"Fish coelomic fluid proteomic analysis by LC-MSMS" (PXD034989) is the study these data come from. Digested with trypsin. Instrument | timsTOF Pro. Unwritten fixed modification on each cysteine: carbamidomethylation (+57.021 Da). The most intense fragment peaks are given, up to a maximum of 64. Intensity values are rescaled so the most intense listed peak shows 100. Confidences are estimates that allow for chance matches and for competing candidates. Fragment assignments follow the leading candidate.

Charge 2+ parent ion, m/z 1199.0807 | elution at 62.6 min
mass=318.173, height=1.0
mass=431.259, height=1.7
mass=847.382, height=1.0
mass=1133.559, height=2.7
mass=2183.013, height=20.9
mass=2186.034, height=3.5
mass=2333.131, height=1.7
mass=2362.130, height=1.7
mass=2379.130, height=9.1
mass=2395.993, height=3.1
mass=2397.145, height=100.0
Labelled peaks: y3+ = 318.173 | y4+ = 431.259 | y10+ = 1133.559 | y20+ = 2183.013 | b8-H2O+ = 847.382 | prec+ = 2397.145
Candidates:
1) LTPYTDSSTGQLAQDM(+15.99)QLLGNK (toss-up)